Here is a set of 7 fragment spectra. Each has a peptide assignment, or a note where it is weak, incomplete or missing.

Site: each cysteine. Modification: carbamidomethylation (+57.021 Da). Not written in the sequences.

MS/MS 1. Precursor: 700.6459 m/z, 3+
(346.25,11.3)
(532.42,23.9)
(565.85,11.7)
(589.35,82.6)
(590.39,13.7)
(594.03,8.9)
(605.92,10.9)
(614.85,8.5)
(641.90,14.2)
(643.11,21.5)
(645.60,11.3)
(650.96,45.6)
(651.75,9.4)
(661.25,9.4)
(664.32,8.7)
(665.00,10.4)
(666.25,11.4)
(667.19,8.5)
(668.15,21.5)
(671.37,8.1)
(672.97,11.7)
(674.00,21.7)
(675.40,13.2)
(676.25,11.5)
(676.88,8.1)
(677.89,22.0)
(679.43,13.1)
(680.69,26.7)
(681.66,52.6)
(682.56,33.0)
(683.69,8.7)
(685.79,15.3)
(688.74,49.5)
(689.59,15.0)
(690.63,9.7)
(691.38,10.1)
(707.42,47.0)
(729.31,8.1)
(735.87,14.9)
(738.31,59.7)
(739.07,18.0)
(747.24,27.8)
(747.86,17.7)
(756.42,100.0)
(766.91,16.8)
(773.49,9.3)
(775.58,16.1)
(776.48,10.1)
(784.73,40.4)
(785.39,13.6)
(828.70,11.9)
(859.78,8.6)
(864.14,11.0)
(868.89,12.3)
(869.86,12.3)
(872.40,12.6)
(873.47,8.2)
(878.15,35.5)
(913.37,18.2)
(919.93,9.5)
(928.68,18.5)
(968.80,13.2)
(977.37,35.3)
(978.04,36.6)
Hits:
1. DRQS[Phospho]PSTCSEGLLGWAQK [uncertain]
2. DRQSPSTCS[Phospho]EGLLGWAQK [outside chance]
3. DRQSPS[Phospho]TCSEGLLGWAQK [outside chance]
4. DRQSPST[Phospho]CSEGLLGWAQK [outside chance]
Ions assigned, assuming the first:
(346.25,11.3) [y3]
(532.42,23.9) [y4]
(565.85,11.7) [b10-H3PO4++]
(589.35,82.6) [y5]
(590.39,13.7) [y5 M+1]
(594.03,8.9) [?]
(605.92,10.9) [?]
(614.85,8.5) [b10++]
(641.90,14.2) [?]
(643.11,21.5) [?]
(645.60,11.3) [?]
(650.96,45.6) [b12-H3PO4++]
(651.75,9.4) [?]
(661.25,9.4) [?]
(664.32,8.7) [b5]
(665.00,10.4) [?]
(666.25,11.4) [?]
(667.19,8.5) [?]
(668.15,21.5) [prec-H3PO4+++]
(671.37,8.1) [?]
(672.97,11.7) [?]
(674.00,21.7) [?]
(675.40,13.2) [y12++]
(676.25,11.5) [?]
(676.88,8.1) [?]
(677.89,22.0) [?]
(679.43,13.1) [?]
(680.69,26.7) [?]
(681.66,52.6) [?]
(682.56,33.0) [?]
(683.69,8.7) [?]
(685.79,15.3) [?]
(688.74,49.5) [?]
(689.59,15.0) [?]
(690.63,9.7) [?]
(691.38,10.1) [?]
(707.42,47.0) [b13-H3PO4++]
(729.31,8.1) [?]
(735.87,14.9) [b14-H3PO4++]
(738.31,59.7) [?]
(739.07,18.0) [?]
(747.24,27.8) [?]
(747.86,17.7) [?]
(756.42,100.0) [b13++]
(766.91,16.8) [?]
(773.49,9.3) [?]
(775.58,16.1) [?]
(776.48,10.1) [?]
(784.73,40.4) [b14++]
(785.39,13.6) [?]
(828.70,11.9) [?]
(859.78,8.6) [?]
(864.14,11.0) [?]
(868.89,12.3) [?]
(869.86,12.3) [?]
(872.40,12.6) [y8]
(873.47,8.2) [y8 M+1]
(878.15,35.5) [b15++]
(913.37,18.2) [b16++]
(919.93,9.5) [?]
(928.68,18.5) [b17-H3PO4++]
(968.80,13.2) [?]
(977.37,35.3) [b17++]
(978.04,36.6) [?]

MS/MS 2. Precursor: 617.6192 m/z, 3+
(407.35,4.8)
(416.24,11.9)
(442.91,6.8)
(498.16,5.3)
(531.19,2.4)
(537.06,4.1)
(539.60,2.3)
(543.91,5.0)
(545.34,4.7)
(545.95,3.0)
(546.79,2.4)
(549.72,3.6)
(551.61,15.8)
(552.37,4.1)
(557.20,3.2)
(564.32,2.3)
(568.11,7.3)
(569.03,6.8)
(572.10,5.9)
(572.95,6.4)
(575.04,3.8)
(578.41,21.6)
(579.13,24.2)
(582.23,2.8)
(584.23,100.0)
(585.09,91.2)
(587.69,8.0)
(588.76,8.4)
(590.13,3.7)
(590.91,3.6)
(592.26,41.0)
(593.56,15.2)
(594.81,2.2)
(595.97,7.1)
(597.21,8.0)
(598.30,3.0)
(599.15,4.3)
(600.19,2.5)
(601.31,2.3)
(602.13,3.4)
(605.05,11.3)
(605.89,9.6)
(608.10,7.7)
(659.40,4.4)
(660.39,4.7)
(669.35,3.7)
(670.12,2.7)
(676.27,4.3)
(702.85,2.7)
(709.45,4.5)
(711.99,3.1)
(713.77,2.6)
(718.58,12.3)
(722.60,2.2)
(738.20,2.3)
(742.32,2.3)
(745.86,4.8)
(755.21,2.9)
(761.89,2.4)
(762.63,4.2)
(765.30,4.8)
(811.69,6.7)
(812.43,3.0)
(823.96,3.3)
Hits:
1. GRSDPYHATTGPLS[Phospho]PSK [probable]
2. GRSDPYHATTGPLSPS[Phospho]K [outside chance]
Ions assigned, assuming the first:
(407.35,4.8) [?]
(416.24,11.9) [b4]
(442.91,6.8) [?]
(498.16,5.3) [y4]
(531.19,2.4) [?]
(537.06,4.1) [?]
(539.60,2.3) [?]
(543.91,5.0) [?]
(545.34,4.7) [?]
(545.95,3.0) [?]
(546.79,2.4) [?]
(549.72,3.6) [?]
(551.61,15.8) [?]
(552.37,4.1) [?]
(557.20,3.2) [?]
(564.32,2.3) [?]
(568.11,7.3) [?]
(569.03,6.8) [?]
(572.10,5.9) [?]
(572.95,6.4) [?]
(575.04,3.8) [?]
(578.41,21.6) [?]
(579.13,24.2) [?]
(582.23,2.8) [?]
(584.23,100.0) [?]
(585.09,91.2) [?]
(587.69,8.0) [?]
(588.76,8.4) [y11++]
(590.13,3.7) [?]
(590.91,3.6) [?]
(592.26,41.0) [?]
(593.56,15.2) [?]
(594.81,2.2) [?]
(595.97,7.1) [?]
(597.21,8.0) [?]
(598.30,3.0) [?]
(599.15,4.3) [?]
(600.19,2.5) [?]
(601.31,2.3) [?]
(602.13,3.4) [?]
(605.05,11.3) [?]
(605.89,9.6) [?]
(608.10,7.7) [?]
(659.40,4.4) [?]
(660.39,4.7) [?]
(669.35,3.7) [?]
(670.12,2.7) [?]
(676.27,4.3) [b6]
(702.85,2.7) [?]
(709.45,4.5) [?]
(711.99,3.1) [?]
(713.77,2.6) [?]
(718.58,12.3) [y13++]
(722.60,2.2) [?]
(738.20,2.3) [?]
(742.32,2.3) [?]
(745.86,4.8) [?]
(755.21,2.9) [?]
(761.89,2.4) [?]
(762.63,4.2) [?]
(765.30,4.8) [y7]
(811.69,6.7) [?]
(812.43,3.0) [?]
(823.96,3.3) [?]

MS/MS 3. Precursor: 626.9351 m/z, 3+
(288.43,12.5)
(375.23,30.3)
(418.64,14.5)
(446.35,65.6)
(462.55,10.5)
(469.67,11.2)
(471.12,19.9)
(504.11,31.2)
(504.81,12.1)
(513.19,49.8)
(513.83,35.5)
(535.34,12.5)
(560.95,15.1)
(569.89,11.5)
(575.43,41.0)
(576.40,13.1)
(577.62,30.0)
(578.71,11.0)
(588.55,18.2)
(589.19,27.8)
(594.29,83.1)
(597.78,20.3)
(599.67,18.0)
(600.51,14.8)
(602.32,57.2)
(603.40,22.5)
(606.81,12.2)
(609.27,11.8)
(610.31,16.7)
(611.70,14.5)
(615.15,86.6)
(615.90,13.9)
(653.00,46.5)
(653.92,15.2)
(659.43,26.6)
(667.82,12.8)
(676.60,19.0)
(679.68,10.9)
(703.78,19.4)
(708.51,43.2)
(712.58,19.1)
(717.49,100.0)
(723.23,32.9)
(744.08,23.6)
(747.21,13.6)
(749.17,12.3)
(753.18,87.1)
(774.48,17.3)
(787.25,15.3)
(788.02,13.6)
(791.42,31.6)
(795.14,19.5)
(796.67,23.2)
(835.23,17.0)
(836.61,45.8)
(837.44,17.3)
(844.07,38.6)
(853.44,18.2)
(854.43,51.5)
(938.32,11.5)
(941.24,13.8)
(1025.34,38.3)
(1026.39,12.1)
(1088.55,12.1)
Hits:
1. RGS[Phospho]GDTSISM[Oxidation]DTEASIR [probable]
2. RGSGDT[Phospho]SISM[Oxidation]DTEASIR [outside chance]
Ions assigned, assuming the first:
(288.43,12.5) [y5++ or y2]
(375.23,30.3) [y3]
(418.64,14.5) [?]
(446.35,65.6) [y4]
(462.55,10.5) [?]
(469.67,11.2) [y8++]
(471.12,19.9) [?]
(504.11,31.2) [?]
(504.81,12.1) [?]
(513.19,49.8) [y9++]
(513.83,35.5) [?]
(535.34,12.5) [?]
(560.95,15.1) [?]
(569.89,11.5) [y10++]
(575.43,41.0) [y5]
(576.40,13.1) [y5 M+1]
(577.62,30.0) [?]
(578.71,11.0) [?]
(588.55,18.2) [?]
(589.19,27.8) [?]
(594.29,83.1) [prec-H3PO4+++]
(597.78,20.3) [?]
(599.67,18.0) [?]
(600.51,14.8) [?]
(602.32,57.2) [b11++]
(603.40,22.5) [?]
(606.81,12.2) [?]
(609.27,11.8) [?]
(610.31,16.7) [?]
(611.70,14.5) [?]
(615.15,86.6) [?]
(615.90,13.9) [?]
(653.00,46.5) [b12++]
(653.92,15.2) [?]
(659.43,26.6) [?]
(667.82,12.8) [?]
(676.60,19.0) [?]
(679.68,10.9) [?]
(703.78,19.4) [b14-H3PO4++]
(708.51,43.2) [?]
(712.58,19.1) [?]
(717.49,100.0) [b13++]
(723.23,32.9) [?]
(744.08,23.6) [?]
(747.21,13.6) [?]
(749.17,12.3) [?]
(753.18,87.1) [b14++]
(774.48,17.3) [?]
(787.25,15.3) [?]
(788.02,13.6) [?]
(791.42,31.6) [y7]
(795.14,19.5) [?]
(796.67,23.2) [b15++]
(835.23,17.0) [?]
(836.61,45.8) [?]
(837.44,17.3) [?]
(844.07,38.6) [b16-H2O++]
(853.44,18.2) [?]
(854.43,51.5) [b8]
(938.32,11.5) [?]
(941.24,13.8) [?]
(1025.34,38.3) [?]
(1026.39,12.1) [?]
(1088.55,12.1) [b10]

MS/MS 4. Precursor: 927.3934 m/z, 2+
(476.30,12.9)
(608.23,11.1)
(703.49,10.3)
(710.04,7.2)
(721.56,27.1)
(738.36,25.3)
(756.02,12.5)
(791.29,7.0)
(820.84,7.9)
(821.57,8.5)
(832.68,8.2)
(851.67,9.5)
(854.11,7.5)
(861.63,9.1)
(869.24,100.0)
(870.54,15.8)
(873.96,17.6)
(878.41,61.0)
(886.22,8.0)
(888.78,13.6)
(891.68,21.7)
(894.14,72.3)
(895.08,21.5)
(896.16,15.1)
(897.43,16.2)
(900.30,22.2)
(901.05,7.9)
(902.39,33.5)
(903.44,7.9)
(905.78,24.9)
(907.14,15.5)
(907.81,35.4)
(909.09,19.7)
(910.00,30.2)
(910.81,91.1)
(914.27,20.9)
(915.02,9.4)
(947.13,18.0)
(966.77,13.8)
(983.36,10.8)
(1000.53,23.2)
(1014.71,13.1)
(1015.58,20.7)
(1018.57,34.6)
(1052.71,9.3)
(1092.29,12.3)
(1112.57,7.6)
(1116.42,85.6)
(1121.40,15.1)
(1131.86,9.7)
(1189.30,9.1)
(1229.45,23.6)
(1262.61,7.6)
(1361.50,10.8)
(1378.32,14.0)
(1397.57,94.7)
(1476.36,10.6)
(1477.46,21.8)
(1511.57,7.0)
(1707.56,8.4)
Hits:
1. GGIDNPAITS[Phospho]DQEVDDK [uncertain]
2. GGIDNPAIT[Phospho]SDQEVDDK [uncertain]
Ions assigned, assuming the first:
(476.30,12.9) [y4]
(608.23,11.1) [b7-NH3]
(703.49,10.3) [?]
(710.04,7.2) [?]
(721.56,27.1) [?]
(738.36,25.3) [b8]
(756.02,12.5) [?]
(791.29,7.0) [?]
(820.84,7.9) [?]
(821.57,8.5) [y15-H3PO4++]
(832.68,8.2) [?]
(851.67,9.5) [?]
(854.11,7.5) [?]
(861.63,9.1) [?]
(869.24,100.0) [?]
(870.54,15.8) [y15++]
(873.96,17.6) [?]
(878.41,61.0) [prec-H3PO4++]
(886.22,8.0) [?]
(888.78,13.6) [?]
(891.68,21.7) [?]
(894.14,72.3) [?]
(895.08,21.5) [?]
(896.16,15.1) [?]
(897.43,16.2) [?]
(900.30,22.2) [?]
(901.05,7.9) [?]
(902.39,33.5) [?]
(903.44,7.9) [?]
(905.78,24.9) [?]
(907.14,15.5) [?]
(907.81,35.4) [?]
(909.09,19.7) [?]
(910.00,30.2) [?]
(910.81,91.1) [?]
(914.27,20.9) [?]
(915.02,9.4) [?]
(947.13,18.0) [?]
(966.77,13.8) [?]
(983.36,10.8) [?]
(1000.53,23.2) [?]
(1014.71,13.1) [?]
(1015.58,20.7) [?]
(1018.57,34.6) [?]
(1052.71,9.3) [?]
(1092.29,12.3) [?]
(1112.57,7.6) [?]
(1116.42,85.6) [y9]
(1121.40,15.1) [b11]
(1131.86,9.7) [?]
(1189.30,9.1) [?]
(1229.45,23.6) [y10]
(1262.61,7.6) [?]
(1361.50,10.8) [b13-NH3]
(1378.32,14.0) [?]
(1397.57,94.7) [y12]
(1476.36,10.6) [?]
(1477.46,21.8) [b14]
(1511.57,7.0) [y13]
(1707.56,8.4) [b16]

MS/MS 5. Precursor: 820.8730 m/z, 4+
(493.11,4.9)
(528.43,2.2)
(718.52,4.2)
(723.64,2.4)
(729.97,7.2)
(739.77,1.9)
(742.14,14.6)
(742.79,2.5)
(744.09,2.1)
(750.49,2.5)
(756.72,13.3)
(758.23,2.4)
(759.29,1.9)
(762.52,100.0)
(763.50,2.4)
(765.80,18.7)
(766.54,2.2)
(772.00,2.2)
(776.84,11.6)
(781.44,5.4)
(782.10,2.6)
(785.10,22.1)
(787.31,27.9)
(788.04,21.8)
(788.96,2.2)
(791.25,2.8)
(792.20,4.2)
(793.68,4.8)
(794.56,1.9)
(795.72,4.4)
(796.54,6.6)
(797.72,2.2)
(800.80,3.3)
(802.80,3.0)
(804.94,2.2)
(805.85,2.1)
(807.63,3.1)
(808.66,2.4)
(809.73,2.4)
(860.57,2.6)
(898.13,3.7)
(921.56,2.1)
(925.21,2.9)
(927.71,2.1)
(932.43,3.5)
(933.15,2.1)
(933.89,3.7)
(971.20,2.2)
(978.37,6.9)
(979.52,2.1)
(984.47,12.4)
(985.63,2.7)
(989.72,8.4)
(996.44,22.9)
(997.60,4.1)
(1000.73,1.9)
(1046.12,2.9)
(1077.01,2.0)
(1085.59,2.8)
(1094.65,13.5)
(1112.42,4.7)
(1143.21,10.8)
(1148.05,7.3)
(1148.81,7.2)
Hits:
1. APISLSQDPSPPLNGSTTS[Phospho]CGPDRRTPS[Phospho]PK [uncertain]
2. APISLSQDPSPPLNGSTTSCGPDRRT[Phospho]PS[Phospho]PK [outside chance]
3. APISLSQDPSPPLNGSTTS[Phospho]CGPDRRT[Phospho]PSPK [outside chance]
Ions assigned, assuming the first:
(493.11,4.9) [?]
(528.43,2.2) [?]
(718.52,4.2) [?]
(723.64,2.4) [?]
(729.97,7.2) [?]
(739.77,1.9) [?]
(742.14,14.6) [?]
(742.79,2.5) [?]
(744.09,2.1) [?]
(750.49,2.5) [?]
(756.72,13.3) [?]
(758.23,2.4) [?]
(759.29,1.9) [?]
(762.52,100.0) [y20+++]
(763.50,2.4) [?]
(765.80,18.7) [?]
(766.54,2.2) [?]
(772.00,2.2) [?]
(776.84,11.6) [?]
(781.44,5.4) [?]
(782.10,2.6) [?]
(785.10,22.1) [?]
(787.31,27.9) [?]
(788.04,21.8) [?]
(788.96,2.2) [?]
(791.25,2.8) [?]
(792.20,4.2) [?]
(793.68,4.8) [?]
(794.56,1.9) [?]
(795.72,4.4) [?]
(796.54,6.6) [?]
(797.72,2.2) [?]
(800.80,3.3) [?]
(802.80,3.0) [?]
(804.94,2.2) [?]
(805.85,2.1) [?]
(807.63,3.1) [?]
(808.66,2.4) [?]
(809.73,2.4) [?]
(860.57,2.6) [?]
(898.13,3.7) [?]
(921.56,2.1) [y7]
(925.21,2.9) [?]
(927.71,2.1) [?]
(932.43,3.5) [y16++]
(933.15,2.1) [?]
(933.89,3.7) [?]
(971.20,2.2) [?]
(978.37,6.9) [?]
(979.52,2.1) [?]
(984.47,12.4) [?]
(985.63,2.7) [?]
(989.72,8.4) [y17++]
(996.44,22.9) [b10]
(997.60,4.1) [b10 M+1]
(1000.73,1.9) [?]
(1046.12,2.9) [?]
(1077.01,2.0) [?]
(1085.59,2.8) [?]
(1094.65,13.5) [y19++]
(1112.42,4.7) [?]
(1143.21,10.8) [y20++]
(1148.05,7.3) [?]
(1148.81,7.2) [?]

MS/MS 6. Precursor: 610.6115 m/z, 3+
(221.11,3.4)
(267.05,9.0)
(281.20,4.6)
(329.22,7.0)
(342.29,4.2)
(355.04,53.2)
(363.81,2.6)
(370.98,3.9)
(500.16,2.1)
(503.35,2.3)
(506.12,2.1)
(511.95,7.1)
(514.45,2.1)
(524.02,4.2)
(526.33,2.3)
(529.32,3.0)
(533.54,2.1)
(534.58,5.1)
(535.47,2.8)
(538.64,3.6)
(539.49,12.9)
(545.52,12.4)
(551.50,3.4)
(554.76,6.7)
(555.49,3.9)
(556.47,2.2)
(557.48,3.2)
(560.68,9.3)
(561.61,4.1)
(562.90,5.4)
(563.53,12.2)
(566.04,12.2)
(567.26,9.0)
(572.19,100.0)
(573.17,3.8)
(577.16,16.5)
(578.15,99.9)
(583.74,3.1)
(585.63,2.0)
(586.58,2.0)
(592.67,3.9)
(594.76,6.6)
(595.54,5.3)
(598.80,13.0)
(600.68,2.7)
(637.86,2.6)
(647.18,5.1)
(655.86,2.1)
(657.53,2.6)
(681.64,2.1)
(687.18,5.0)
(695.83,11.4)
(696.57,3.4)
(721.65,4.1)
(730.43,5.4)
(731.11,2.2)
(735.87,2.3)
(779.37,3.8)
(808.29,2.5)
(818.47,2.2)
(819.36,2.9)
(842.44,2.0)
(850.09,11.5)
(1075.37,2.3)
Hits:
1. SGKS[Phospho]PSPSPTS[Phospho]PGSLRK [favoured]
2. SGKSPS[Phospho]PSPTS[Phospho]PGSLRK [outside chance]
Ions assigned, assuming the first:
(221.11,3.4) [?]
(267.05,9.0) [?]
(281.20,4.6) [?]
(329.22,7.0) [?]
(342.29,4.2) [b4-H3PO4]
(355.04,53.2) [?]
(363.81,2.6) [y7-H3PO4++]
(370.98,3.9) [?]
(500.16,2.1) [?]
(503.35,2.3) [y4]
(506.12,2.1) [?]
(511.95,7.1) [y9++]
(514.45,2.1) [?]
(524.02,4.2) [?]
(526.33,2.3) [b6-H3PO4]
(529.32,3.0) [?]
(533.54,2.1) [?]
(534.58,5.1) [?]
(535.47,2.8) [?]
(538.64,3.6) [?]
(539.49,12.9) [?]
(545.52,12.4) [?]
(551.50,3.4) [?]
(554.76,6.7) [?]
(555.49,3.9) [?]
(556.47,2.2) [?]
(557.48,3.2) [?]
(560.68,9.3) [?]
(561.61,4.1) [?]
(562.90,5.4) [?]
(563.53,12.2) [?]
(566.04,12.2) [?]
(567.26,9.0) [?]
(572.19,100.0) [?]
(573.17,3.8) [?]
(577.16,16.5) [?]
(578.15,99.9) [prec-H3PO4+++]
(583.74,3.1) [?]
(585.63,2.0) [?]
(586.58,2.0) [?]
(592.67,3.9) [?]
(594.76,6.6) [?]
(595.54,5.3) [?]
(598.80,13.0) [y12-H3PO4++]
(600.68,2.7) [?]
(637.86,2.6) [?]
(647.18,5.1) [?]
(655.86,2.1) [?]
(657.53,2.6) [y6]
(681.64,2.1) [?]
(687.18,5.0) [?]
(695.83,11.4) [y13++]
(696.57,3.4) [?]
(721.65,4.1) [?]
(730.43,5.4) [y14-H3PO4++]
(731.11,2.2) [?]
(735.87,2.3) [?]
(779.37,3.8) [y14++]
(808.29,2.5) [b8]
(818.47,2.2) [?]
(819.36,2.9) [?]
(842.44,2.0) [b16++]
(850.09,11.5) [?]
(1075.37,2.3) [b11-H3PO4]

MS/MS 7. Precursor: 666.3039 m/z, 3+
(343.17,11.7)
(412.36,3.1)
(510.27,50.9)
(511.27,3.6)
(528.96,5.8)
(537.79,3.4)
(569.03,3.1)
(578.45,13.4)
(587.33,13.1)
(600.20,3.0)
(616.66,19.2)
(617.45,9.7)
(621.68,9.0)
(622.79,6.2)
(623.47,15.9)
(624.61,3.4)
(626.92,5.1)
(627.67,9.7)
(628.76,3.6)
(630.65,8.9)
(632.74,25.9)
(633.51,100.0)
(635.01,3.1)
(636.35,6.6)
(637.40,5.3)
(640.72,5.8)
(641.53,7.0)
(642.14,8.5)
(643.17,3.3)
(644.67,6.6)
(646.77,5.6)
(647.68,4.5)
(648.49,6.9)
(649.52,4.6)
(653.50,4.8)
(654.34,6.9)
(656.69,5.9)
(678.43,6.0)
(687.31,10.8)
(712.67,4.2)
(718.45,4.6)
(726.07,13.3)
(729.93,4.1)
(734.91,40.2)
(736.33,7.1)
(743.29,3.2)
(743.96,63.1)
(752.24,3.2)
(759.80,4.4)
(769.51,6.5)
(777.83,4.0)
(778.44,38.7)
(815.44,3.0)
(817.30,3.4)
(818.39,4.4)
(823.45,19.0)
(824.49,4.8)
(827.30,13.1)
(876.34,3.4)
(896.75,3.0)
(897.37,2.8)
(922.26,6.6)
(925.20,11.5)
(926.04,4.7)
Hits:
1. GHSDSSASESEVSLLS[Phospho]PVK selected as M+1 [probable]
Ions assigned:
(343.17,11.7) [y3]
(412.36,3.1) [?]
(510.27,50.9) [y4]
(511.27,3.6) [y4 M+1]
(528.96,5.8) [?]
(537.79,3.4) [?]
(569.03,3.1) [?]
(578.45,13.4) [b12-H2O++]
(587.33,13.1) [b12++]
(600.20,3.0) [?]
(616.66,19.2) [?]
(617.45,9.7) [?]
(621.68,9.0) [b13-H2O++]
(622.79,6.2) [?]
(623.47,15.9) [y5]
(624.61,3.4) [y5 M+1]
(626.92,5.1) [?]
(627.67,9.7) [?]
(628.76,3.6) [?]
(630.65,8.9) [b13++]
(632.74,25.9) [?]
(633.51,100.0) [prec-H3PO4+++]
(635.01,3.1) [?]
(636.35,6.6) [?]
(637.40,5.3) [?]
(640.72,5.8) [?]
(641.53,7.0) [?]
(642.14,8.5) [b7]
(643.17,3.3) [b7 M+1]
(644.67,6.6) [?]
(646.77,5.6) [?]
(647.68,4.5) [?]
(648.49,6.9) [?]
(649.52,4.6) [?]
(653.50,4.8) [?]
(654.34,6.9) [?]
(656.69,5.9) [?]
(678.43,6.0) [?]
(687.31,10.8) [b14++]
(712.67,4.2) [?]
(718.45,4.6) [?]
(726.07,13.3) [?]
(729.93,4.1) [?]
(734.91,40.2) [b15-H2O++]
(736.33,7.1) [y6]
(743.29,3.2) [?]
(743.96,63.1) [b15++]
(752.24,3.2) [?]
(759.80,4.4) [?]
(769.51,6.5) [?]
(777.83,4.0) [?]
(778.44,38.7) [b16-H3PO4++]
(815.44,3.0) [?]
(817.30,3.4) [?]
(818.39,4.4) [?]
(823.45,19.0) [y7]
(824.49,4.8) [?]
(827.30,13.1) [b16++ or b17-H3PO4++]
(876.34,3.4) [?]
(896.75,3.0) [?]
(897.37,2.8) [?]
(922.26,6.6) [?]
(925.20,11.5) [b18++]
(926.04,4.7) [?]

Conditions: This sample is of Mus musculus origin. Protease for the digest: trypsin. The mass spectrometer was LTQ Orbitrap. The fragment scans are low resolution (about ±0.5 m/z).